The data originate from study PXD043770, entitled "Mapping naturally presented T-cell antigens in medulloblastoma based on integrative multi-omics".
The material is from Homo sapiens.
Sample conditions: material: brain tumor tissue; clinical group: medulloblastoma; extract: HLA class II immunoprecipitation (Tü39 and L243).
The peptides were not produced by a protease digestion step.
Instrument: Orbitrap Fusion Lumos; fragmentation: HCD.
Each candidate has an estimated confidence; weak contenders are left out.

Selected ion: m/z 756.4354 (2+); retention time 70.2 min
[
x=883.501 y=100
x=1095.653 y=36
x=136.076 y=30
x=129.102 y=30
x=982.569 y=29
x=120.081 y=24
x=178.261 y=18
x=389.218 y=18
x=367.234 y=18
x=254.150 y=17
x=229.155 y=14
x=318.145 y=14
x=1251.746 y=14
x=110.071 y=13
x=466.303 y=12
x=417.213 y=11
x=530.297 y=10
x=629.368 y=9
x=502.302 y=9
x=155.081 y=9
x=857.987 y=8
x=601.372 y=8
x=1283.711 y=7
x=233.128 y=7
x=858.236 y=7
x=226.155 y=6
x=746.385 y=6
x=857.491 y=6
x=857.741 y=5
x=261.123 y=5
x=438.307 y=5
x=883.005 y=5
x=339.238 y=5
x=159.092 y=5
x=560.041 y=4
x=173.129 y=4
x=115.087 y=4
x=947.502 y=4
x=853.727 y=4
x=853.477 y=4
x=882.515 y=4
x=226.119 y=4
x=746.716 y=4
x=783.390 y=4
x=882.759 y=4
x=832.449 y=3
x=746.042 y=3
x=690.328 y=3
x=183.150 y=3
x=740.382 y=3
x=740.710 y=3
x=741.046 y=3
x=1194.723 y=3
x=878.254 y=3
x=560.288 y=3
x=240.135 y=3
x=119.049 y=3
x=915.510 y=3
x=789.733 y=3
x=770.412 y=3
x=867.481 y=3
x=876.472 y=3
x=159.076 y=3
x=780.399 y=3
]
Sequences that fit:
  YPGVLVPSSRGGLPL, 90%
Modified residues: none
Monoisotopic mass: 1510.8508 Da
Precursor mass error: +3.6 ppm
Matched intensity: 62%
Bonds covered: 6 of 14
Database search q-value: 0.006
Source protein: Arylsulfatase A (ARSA, P15289)
Measured neutral mass: 1510.856 Da
Annotation: imm. Y (136.076); internal PG (155.081); y2 (229.155); a2 (233.128); internal PGV (254.150); b2 (261.123); b3 (318.145); internal PGVL (367.234); a4 (389.218); b4 (417.213); internal PGVLV (466.303); a5 (502.302); b5 (530.297); a6 (601.372); b6 (629.368); y9 (883.501); y10 (982.569); y11 (1095.653); y12 (1194.723); y13 (1251.746); b13 (1283.711)